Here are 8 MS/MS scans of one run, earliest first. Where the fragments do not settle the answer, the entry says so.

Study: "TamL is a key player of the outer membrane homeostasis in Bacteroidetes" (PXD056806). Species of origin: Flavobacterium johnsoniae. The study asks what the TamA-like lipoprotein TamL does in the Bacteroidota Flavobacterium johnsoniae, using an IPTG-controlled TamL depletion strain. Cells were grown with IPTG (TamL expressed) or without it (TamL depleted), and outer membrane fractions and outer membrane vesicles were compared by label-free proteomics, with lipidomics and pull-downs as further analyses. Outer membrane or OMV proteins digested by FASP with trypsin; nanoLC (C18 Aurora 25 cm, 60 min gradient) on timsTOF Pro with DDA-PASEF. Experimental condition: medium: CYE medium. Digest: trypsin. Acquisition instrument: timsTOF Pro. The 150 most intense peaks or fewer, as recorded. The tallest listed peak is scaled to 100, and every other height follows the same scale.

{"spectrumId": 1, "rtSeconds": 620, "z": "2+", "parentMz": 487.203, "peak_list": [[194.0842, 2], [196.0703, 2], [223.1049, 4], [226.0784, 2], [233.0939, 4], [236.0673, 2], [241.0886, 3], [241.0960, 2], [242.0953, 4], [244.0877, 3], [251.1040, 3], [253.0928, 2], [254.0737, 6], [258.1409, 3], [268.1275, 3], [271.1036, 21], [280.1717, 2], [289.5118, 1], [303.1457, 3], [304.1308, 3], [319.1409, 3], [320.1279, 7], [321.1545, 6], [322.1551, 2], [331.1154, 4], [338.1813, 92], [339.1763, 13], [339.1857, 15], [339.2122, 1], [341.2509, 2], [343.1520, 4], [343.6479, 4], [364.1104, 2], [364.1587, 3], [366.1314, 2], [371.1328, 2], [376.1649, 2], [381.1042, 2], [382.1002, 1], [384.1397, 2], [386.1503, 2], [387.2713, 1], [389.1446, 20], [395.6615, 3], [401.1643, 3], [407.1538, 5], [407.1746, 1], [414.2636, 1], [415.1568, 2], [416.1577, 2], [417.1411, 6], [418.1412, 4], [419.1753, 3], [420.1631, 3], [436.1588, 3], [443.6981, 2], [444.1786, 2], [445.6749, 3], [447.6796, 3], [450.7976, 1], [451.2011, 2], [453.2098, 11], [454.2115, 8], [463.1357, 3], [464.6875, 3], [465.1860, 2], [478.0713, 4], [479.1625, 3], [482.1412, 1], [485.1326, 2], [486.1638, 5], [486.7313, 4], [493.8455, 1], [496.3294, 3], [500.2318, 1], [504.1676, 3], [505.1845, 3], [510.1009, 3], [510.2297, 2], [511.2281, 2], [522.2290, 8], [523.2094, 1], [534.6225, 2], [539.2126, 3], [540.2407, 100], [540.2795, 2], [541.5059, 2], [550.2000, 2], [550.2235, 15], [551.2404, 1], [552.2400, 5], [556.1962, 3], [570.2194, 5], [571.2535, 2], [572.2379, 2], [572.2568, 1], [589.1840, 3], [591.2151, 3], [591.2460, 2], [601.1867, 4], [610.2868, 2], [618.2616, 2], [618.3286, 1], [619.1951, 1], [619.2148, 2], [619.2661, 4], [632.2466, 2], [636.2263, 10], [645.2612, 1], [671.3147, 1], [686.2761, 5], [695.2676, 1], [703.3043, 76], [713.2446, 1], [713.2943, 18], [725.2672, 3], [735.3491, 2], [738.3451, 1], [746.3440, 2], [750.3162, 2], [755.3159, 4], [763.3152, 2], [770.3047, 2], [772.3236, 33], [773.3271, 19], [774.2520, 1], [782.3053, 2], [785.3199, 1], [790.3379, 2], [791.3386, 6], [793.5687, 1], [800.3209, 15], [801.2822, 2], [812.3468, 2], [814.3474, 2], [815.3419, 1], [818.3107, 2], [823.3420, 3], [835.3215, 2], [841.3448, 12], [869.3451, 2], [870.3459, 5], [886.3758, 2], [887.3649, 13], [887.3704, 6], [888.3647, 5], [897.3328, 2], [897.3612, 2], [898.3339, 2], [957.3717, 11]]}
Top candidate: SNS[Dehydrated]YSDYR (90%)
PTMs: dehydration on S3
Fragment assignments: S[Dehydrated]Y internal = 233.0939; YS internal = 251.1040; b3-18 = 253.0928; b3-17 = 254.0737; b3 = 271.1036; y2-17 = 321.1545; y2-17 isotope = 322.1551; y2 = 338.1813; y2 isotope = 339.1857; y5-18^2 = 343.1520; YSD internal = 366.1314; b4-17 = 417.1411; y3 = 453.2098; b5-17 = 504.1676; y4-18 = 522.2290; y4-17 = 523.2094; y4 = 540.2407; b6-17 = 619.1951; b6 = 636.2263; y5-17 = 686.2761; y5 = 703.3043; y6 = 772.3236; y6 isotope = 773.3271; y7-17 = 869.3451; y7 = 886.3758

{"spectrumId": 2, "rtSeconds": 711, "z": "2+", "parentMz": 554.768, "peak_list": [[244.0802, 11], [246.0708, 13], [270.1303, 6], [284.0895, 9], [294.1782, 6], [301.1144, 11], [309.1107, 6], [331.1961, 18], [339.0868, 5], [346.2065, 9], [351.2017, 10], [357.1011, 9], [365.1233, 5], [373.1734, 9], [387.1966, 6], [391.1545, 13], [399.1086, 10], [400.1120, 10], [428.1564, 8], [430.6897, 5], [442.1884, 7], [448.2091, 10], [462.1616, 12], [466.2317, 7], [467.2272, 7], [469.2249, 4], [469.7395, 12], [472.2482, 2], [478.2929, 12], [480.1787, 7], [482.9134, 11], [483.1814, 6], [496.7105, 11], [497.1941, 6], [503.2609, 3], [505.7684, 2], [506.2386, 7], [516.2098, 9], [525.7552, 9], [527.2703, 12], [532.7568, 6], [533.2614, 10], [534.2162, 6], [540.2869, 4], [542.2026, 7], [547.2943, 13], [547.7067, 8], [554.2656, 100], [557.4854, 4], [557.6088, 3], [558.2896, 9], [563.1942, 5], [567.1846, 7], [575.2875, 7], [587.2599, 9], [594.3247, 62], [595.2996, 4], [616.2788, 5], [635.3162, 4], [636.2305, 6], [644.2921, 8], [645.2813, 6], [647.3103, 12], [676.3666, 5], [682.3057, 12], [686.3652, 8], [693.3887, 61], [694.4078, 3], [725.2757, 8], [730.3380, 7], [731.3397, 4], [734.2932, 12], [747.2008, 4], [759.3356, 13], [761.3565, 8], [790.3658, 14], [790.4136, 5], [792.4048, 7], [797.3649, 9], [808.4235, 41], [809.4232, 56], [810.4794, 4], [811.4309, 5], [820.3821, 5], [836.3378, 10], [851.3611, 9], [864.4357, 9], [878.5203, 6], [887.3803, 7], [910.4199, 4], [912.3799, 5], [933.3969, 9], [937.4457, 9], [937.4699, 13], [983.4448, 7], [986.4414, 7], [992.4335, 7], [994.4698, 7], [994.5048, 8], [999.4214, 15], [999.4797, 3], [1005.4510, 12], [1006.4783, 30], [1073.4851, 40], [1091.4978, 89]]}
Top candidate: NGEDVKDGFK (99%)
PTMs: none
Fragment assignments: b3-17 = 284.0895; y2 = 294.1782; b3 = 301.1144; y3 = 351.2017; b4-17 = 399.1086; y4 = 466.2317; b5-18 = 497.1941; y5 = 594.3247; y6-17 = 676.3666; y6 = 693.3887; y7-18 = 790.4136; y7 = 808.4235; y8 = 937.4699; y9 = 994.4698

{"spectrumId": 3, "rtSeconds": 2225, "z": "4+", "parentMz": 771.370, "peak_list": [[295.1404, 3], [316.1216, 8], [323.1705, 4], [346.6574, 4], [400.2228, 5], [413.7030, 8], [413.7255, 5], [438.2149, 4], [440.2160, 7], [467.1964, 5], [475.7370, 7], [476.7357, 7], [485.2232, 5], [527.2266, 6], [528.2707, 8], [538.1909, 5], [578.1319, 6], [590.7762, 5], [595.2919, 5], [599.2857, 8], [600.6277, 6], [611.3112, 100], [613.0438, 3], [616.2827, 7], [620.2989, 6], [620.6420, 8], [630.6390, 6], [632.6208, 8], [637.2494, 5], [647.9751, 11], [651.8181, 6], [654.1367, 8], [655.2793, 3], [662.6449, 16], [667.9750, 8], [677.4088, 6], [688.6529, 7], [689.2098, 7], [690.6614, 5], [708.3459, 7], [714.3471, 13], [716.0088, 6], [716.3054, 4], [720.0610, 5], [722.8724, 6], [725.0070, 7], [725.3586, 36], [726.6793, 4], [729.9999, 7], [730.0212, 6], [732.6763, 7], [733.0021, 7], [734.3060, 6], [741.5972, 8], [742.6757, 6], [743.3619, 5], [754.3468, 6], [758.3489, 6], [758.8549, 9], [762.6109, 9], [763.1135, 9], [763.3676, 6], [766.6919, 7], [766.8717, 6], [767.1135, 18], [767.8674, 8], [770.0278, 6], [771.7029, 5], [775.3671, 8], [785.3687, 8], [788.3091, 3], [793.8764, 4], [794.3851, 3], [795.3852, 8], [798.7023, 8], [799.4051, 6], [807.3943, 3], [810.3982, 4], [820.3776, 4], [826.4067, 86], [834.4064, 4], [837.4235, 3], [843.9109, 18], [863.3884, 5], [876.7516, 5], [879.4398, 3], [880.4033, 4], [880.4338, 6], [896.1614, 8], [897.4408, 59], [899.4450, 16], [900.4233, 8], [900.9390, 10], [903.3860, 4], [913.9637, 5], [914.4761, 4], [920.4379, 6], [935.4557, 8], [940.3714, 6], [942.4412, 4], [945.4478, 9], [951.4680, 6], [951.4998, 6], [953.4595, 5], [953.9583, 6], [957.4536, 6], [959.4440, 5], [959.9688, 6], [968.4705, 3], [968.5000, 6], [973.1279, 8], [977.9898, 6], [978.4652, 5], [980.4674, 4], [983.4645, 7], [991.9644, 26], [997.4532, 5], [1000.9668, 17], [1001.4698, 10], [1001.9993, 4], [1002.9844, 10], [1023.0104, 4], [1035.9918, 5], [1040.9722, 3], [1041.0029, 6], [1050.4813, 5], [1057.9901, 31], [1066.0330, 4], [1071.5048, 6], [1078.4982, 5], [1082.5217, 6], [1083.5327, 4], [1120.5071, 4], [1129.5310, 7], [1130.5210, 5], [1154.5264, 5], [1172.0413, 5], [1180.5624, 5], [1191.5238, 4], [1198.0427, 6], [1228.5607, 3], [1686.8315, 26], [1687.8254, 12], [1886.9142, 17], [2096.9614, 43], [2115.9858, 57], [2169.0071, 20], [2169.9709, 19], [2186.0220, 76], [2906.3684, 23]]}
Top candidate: TTAQIHTNYRDGLDVNSNNAATNPNGVN[Ammonia-loss]K (25%); TTAQIHTNYRDGLDVNSNNAATNPN[Ammonia-loss]GVNK (10%)
Localization is not certain.
Fragment assignments (top candidate): y4 = 400.2228; y8^2 = 413.7030; y9-18^2 = 440.2160; y10-18^2 = 475.7370; b16^3 = 600.6277; y6 = 611.3112; y7 = 725.3586; prec-18^4 = 766.8717; prec-17^4 = 767.1135; b14-17^2 = 785.3687; b14^2 = 793.8764; b14^2 isotope = 794.3851; y8 = 826.4067; b15-18^2 = 834.4064; y9-18 = 879.4398; y9-17 = 880.4033; y9 = 897.4408; b16^2 = 900.4233; b17-17^2 = 935.4557; y10-17 = 951.4680; y10 = 968.4705; b18-18^2 = 991.9644; b18^2 = 1000.9668; b18^2 isotope = 1001.4698; b19^2 = 1057.9901; y11 = 1082.5217; y11 isotope = 1083.5327; b21-17^2 = 1120.5071; b17 = 1886.9142; b19-18 = 2096.9614; b20-17 = 2169.0071; b20 = 2186.0220

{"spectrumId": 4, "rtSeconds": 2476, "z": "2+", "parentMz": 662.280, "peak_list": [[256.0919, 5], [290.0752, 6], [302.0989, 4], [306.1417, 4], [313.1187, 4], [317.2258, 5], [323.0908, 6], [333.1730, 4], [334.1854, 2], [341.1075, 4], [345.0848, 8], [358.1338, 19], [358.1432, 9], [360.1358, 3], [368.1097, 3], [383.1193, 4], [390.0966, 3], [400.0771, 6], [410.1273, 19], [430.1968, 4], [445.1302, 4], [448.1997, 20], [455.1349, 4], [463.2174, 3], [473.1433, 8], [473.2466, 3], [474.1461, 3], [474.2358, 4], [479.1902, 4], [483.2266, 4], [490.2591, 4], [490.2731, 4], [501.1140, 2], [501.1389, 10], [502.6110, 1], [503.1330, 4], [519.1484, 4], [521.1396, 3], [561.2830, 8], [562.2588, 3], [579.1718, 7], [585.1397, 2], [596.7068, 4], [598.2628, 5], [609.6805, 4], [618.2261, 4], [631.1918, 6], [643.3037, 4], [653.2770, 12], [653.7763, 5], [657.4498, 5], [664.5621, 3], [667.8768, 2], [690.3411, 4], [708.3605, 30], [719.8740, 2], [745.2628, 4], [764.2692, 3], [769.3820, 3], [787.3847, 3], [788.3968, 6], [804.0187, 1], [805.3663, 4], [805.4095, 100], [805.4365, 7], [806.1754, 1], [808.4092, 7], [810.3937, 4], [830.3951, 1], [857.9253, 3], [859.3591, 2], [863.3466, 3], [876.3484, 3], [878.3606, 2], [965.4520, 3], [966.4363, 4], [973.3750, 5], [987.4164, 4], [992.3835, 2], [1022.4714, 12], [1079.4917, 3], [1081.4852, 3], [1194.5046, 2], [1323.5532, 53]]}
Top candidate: EN[Deamidated]GGC[Carbamidomethyl]PFLDADK (99%)
PTMs: deamidation on N2 and carbamidomethylation on C5
Fragment assignments: b3 = 302.0989; y3 = 333.1730; b4-18 = 341.1075; y4-18 = 430.1968; y4 = 448.1997; y8^2 = 483.2266; b5-18 = 501.1389; b5 = 519.1484; y5 = 561.2830; prec-18^2 = 653.2770; prec-18^2 isotope = 653.7763; y6-18 = 690.3411; y6 = 708.3605; b7-18 = 745.2628; y7-18 = 787.3847; y7-17 = 788.3968; y7 = 805.4095; b8 = 876.3484; y8 = 965.4520; b9-18 = 973.3750; y9 = 1022.4714; y10 = 1079.4917; y11 = 1194.5046; prec = 1323.5532

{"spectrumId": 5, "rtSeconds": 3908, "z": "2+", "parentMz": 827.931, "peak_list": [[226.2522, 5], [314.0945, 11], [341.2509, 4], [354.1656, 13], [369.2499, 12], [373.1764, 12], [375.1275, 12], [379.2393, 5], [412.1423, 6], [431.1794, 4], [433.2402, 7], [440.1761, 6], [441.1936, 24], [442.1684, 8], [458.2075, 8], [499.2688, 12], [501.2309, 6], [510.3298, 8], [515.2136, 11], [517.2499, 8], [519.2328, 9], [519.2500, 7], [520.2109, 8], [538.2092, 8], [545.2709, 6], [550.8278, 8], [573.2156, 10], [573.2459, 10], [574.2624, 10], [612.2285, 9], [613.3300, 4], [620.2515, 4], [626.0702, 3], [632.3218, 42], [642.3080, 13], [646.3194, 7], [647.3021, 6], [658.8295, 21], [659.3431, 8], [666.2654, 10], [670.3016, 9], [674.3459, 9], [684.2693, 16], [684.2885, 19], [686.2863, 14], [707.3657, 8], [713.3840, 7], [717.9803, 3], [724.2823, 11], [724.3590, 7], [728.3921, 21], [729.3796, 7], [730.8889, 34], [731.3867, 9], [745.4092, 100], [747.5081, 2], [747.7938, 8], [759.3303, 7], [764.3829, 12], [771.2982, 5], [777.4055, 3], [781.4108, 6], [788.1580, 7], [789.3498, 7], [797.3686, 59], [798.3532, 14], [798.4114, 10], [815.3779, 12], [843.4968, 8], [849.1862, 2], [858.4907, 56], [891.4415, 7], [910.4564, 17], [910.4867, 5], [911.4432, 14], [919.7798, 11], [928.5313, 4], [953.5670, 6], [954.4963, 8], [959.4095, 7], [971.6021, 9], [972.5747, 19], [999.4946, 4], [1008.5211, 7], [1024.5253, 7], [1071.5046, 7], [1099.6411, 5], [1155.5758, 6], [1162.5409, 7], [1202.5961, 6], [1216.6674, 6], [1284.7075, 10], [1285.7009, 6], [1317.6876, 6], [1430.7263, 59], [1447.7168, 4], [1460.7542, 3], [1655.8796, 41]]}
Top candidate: [Glu->pyro-Glu]-EIESDQLILIEENK (75%)
Fragment assignments: b3 = 354.1656; y3-17 = 373.1764; b4 = 441.1936; y4-18 = 501.2309; y4 = 519.2328; b5-18 = 538.2092; y5 = 632.3218; b6-18 = 666.2654; b6 = 684.2885; y12-17^2 = 707.3657; y6-17 = 728.3921; y6 = 745.4092; b7 = 797.3686; y7 = 858.4907; b8 = 910.4564; y8-18 = 953.5670; y9 = 1099.6411; y12 = 1430.7263

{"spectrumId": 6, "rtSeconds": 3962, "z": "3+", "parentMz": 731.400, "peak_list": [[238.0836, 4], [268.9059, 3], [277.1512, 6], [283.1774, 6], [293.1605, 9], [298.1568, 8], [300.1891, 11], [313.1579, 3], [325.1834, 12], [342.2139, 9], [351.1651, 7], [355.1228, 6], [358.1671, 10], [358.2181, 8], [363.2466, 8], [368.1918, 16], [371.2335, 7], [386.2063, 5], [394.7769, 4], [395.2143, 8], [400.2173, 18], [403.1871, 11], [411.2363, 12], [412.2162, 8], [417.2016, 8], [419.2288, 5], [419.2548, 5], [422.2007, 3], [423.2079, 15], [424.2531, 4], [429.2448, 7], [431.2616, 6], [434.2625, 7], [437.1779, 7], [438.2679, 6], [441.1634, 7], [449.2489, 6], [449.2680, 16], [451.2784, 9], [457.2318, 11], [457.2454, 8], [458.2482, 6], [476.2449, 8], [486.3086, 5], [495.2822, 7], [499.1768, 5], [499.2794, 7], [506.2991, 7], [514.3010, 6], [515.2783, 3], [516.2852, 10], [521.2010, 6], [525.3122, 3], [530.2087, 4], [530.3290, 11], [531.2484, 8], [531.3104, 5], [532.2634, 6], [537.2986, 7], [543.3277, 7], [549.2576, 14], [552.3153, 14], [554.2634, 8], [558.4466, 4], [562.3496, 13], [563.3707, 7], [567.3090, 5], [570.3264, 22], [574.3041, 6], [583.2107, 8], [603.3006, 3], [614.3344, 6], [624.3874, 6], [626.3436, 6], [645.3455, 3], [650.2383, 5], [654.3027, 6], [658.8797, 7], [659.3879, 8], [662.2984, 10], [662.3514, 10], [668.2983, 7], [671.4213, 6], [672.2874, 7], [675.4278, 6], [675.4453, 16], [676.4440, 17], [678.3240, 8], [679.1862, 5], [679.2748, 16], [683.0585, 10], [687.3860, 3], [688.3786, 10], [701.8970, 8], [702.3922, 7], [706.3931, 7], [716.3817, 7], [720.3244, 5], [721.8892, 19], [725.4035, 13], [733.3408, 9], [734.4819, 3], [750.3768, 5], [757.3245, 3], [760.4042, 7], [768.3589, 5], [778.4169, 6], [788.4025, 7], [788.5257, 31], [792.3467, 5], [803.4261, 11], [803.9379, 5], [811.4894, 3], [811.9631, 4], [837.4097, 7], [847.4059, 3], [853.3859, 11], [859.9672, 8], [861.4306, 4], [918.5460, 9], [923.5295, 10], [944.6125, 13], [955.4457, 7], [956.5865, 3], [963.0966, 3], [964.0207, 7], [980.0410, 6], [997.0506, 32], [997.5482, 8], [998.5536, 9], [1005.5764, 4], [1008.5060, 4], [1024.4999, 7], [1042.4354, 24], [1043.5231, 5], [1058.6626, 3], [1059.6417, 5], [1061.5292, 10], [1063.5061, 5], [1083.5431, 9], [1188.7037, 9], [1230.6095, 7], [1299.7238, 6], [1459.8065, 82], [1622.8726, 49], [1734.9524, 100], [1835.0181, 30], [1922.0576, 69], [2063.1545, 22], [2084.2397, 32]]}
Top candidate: GAAASVLYGSQGAN[Deamidated]GVILLSSKK (95%)
PTMs: deamidation on N14
Fragment assignments: SVL internal = 300.1891; b5 = 358.1671; a6 = 429.2448; y4-18 = 431.2616; y4 = 449.2680; b6 = 457.2454; y10^2 = 530.3290; b7-18 = 552.3153; y5 = 562.3496; b7 = 570.3264; y6 = 675.4453; y14^2 = 701.8970; y14^2 isotope = 702.3922; y15-17^2 = 721.8892; prec-18^3 = 725.4035; y7 = 788.5257; y16-17^2 = 803.4261; y17-17^2 = 859.9672; y9 = 944.6125; y20^2 = 997.0506; y20^2 isotope = 997.5482; y10 = 1059.6417; y15 = 1459.8065; y16 = 1622.8726; y18 = 1835.0181; y19 = 1922.0576

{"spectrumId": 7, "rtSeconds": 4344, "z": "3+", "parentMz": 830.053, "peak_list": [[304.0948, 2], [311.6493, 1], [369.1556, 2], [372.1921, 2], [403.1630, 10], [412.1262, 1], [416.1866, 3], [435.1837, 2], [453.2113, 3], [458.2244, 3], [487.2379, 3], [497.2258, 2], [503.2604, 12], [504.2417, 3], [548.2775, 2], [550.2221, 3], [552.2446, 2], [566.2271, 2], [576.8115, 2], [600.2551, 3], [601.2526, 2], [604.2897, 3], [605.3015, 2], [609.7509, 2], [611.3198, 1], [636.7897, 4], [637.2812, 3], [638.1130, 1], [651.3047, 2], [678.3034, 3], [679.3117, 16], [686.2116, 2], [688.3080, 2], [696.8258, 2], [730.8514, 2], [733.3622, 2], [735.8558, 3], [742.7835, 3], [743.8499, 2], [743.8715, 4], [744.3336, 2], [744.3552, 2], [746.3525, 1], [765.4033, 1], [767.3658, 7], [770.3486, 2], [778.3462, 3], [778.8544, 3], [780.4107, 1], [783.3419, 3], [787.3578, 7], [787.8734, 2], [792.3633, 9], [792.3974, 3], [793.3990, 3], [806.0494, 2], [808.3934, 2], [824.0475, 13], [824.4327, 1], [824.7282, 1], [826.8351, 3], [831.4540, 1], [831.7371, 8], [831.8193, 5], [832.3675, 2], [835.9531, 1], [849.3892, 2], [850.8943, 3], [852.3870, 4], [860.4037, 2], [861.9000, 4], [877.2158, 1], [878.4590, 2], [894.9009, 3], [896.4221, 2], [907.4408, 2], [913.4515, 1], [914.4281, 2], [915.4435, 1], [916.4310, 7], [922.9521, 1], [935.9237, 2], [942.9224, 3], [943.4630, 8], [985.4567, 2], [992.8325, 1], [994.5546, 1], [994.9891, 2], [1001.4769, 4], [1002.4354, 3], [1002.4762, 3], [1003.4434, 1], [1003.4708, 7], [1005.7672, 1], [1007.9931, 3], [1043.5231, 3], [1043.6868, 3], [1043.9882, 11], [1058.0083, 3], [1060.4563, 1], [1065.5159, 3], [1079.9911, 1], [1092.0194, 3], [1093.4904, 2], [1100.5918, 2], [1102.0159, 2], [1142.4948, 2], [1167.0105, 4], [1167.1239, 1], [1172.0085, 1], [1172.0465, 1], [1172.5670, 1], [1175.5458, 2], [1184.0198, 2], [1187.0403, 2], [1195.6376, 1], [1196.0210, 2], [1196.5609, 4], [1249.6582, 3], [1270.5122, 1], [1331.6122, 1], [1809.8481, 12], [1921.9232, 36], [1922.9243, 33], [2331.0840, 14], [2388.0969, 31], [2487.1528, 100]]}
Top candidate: VGMDYLINDHN[Deamidated]TLSFYTNQNK (50%); VGMDYLIN[Deamidated]DHNTLSFYTNQNK (40%)
Localization is not certain.
Fragment assignments (top candidate): GMD internal = 304.0948; y3-17 = 372.1921; b4 = 403.1630; y4 = 503.2604; b5 = 566.2271; b11^2 = 637.2812; b6 = 679.3117; b13^2 = 744.3336; y6 = 767.3658; b14-18^2 = 778.8544; y13-17^2 = 783.3419; b14^2 = 787.8734; b7 = 792.3974; prec-18^3 = 824.0475; b15-18^2 = 852.3870; y7-18 = 896.4221; y7 = 914.4281; b16^2 = 942.9224; y8 = 1001.4769; y8 isotope = 1002.4762; b9-18 = 1003.4708; y18-18^2 = 1092.0194; y15 = 1809.8481

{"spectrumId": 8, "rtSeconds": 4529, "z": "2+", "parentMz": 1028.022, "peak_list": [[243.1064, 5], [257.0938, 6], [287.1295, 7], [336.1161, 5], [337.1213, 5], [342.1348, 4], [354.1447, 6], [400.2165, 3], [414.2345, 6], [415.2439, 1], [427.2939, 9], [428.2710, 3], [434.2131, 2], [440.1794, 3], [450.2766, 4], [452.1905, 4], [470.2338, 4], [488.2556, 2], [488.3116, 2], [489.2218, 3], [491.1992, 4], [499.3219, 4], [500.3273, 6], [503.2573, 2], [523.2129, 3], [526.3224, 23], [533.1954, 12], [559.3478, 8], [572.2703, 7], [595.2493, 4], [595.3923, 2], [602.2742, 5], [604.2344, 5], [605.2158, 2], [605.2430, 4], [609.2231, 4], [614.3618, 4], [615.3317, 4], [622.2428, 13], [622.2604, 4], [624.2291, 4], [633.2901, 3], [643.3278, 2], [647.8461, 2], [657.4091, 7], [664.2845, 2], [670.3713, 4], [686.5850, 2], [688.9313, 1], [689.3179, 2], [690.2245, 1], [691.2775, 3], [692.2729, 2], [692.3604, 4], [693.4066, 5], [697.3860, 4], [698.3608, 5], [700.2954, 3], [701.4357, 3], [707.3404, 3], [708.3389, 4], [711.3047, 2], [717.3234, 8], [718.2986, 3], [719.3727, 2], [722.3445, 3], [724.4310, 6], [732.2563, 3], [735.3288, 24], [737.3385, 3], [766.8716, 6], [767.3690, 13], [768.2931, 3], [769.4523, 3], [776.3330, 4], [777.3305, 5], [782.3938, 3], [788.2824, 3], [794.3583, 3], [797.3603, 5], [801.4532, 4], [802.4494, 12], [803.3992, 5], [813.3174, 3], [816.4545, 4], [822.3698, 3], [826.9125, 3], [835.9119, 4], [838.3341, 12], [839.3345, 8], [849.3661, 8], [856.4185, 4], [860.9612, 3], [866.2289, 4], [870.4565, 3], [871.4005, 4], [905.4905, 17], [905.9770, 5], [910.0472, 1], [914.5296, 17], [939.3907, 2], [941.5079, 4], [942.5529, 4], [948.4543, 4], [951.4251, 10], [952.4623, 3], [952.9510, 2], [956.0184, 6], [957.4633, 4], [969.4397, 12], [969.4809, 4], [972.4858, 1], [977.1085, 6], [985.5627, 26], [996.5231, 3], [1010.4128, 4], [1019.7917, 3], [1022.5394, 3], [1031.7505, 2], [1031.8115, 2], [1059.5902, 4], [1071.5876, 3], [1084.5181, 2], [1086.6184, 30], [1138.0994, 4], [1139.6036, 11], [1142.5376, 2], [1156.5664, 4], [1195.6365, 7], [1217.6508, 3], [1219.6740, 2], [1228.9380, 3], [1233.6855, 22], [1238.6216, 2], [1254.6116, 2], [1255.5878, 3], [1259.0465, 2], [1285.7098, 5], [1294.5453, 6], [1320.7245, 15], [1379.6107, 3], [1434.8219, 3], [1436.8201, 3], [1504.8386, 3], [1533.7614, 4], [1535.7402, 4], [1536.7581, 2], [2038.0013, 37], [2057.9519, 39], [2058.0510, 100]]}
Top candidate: GYDSQALSFTAINQADLLK (99%)
PTMs: none
Fragment assignments: b3 = 336.1161; y4 = 488.3116; b5-18 = 533.1954; y5 = 559.3478; b6-18 = 604.2344; b6-17 = 605.2158; b6-18 isotope = 605.2430; b6 = 622.2428; y6-17 = 670.3713; a7 = 707.3404; b7-18 = 717.3234; b7-17 = 718.2986; b7 = 735.3288; y7 = 801.4532; b8 = 822.3698; y8 = 914.5296; b9-18 = 951.4251; b9 = 969.4397; y9 = 985.5627; y10 = 1086.6184; y11 = 1233.6855; b12 = 1254.6116; y12 = 1320.7245; y14 = 1504.8386